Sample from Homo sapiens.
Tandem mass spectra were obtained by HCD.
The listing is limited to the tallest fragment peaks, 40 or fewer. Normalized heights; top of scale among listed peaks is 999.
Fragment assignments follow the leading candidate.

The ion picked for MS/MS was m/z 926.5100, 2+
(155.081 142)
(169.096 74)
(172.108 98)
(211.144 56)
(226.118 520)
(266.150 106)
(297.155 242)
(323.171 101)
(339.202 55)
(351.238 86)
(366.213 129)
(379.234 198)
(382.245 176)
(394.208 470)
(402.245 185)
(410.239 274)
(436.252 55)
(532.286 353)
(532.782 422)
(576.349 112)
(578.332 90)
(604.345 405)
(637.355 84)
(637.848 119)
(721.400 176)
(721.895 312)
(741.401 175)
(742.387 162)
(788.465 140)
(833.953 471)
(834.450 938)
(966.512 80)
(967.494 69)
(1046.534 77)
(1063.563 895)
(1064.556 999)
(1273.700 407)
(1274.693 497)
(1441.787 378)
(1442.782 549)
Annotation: 155.08 internal PG, 169.10 internal AP, 211.14 internal LP, 226.12 internal PQ, 266.15 internal PAP, 297.16 internal GAPA, 323.17 internal PPQ, 339.20 b4, 379.23 internal PAPL, 382.25 a5, 394.21 internal PGAPA, 402.25 y4, 410.24 b5, 532.78 y10++, 578.33 b7, 637.85 y12++, 721.90 y14++, 742.39 y7, 788.47 b9, 834.45 y17++, 967.49 y9, 1064.56 y10, 1274.69 y12, 1442.78 y14
Shortlist:
1. ALPGAPAPLPPQPQN[Deamidated]GLGR, 0.75
2. ALPGAPAPLPPQPQ[Deamidated]NGLGR, 0.05
3. ALPGAPAPLPPQ[Deamidated]PQNGLGR, 0.05
Too few site-determining ions to place the modification firmly.
From protein: Protein AF-17 (MLLT6, P55198) | Observed mass: 1851.005 Da